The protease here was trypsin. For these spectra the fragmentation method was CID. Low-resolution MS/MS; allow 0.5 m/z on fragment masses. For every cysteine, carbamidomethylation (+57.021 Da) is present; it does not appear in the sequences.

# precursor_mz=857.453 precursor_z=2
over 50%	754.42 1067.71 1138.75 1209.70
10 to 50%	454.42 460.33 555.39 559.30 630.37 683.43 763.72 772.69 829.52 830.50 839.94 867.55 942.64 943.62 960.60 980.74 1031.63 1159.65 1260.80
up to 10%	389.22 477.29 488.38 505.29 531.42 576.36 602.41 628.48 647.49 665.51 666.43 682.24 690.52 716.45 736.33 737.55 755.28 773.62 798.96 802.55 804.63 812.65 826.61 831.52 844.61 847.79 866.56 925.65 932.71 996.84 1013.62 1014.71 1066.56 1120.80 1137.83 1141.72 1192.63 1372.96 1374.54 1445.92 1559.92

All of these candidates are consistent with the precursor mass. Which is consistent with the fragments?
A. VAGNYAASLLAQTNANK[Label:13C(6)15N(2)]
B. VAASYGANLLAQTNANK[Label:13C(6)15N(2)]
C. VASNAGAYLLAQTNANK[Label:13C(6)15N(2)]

VAGNYAASLLAQTNANK[Label:13C(6)15N(2)], candidate A. The matched b and y ions number 22 for A, 15 for B and 15 for C.

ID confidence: 99%
What each peak is:
y(7): 754.42
y(10): 1067.71
y(11): 1138.75
y(12): 1209.70
y(8): 867.55
y(6): 683.43
y(5): 555.39
y(9): 980.74
b(10): 960.60
b(7)-NH3: 630.37
b(11): 1031.63
b(12): 1159.65
b(10)-NH3: 943.62
b(9)-H2O: 829.52
b(6)-NH3: 559.30
y(15)-H2O^2: 763.72
b(10)-H2O: 942.64
b(13): 1260.80
y(4): 454.42
y(15)^2: 772.69
b(7): 647.49
b(5)-NH3: 488.38
y(13): 1372.96
y(7)-NH3: 737.55
y(6)-NH3: 666.43
b(16): 1559.92
y(6)-H2O: 665.51
b(15): 1445.92
b(11)-H2O: 1013.62
b(5): 505.29
b(12)-H2O: 1141.72
y(11)-H2O: 1120.80
y(16)-H2O^2: 798.96
y(7) M+1: 755.28
a(5): 477.29
b(8)-H2O: 716.45
b(6): 576.36
y(12)-NH3: 1192.63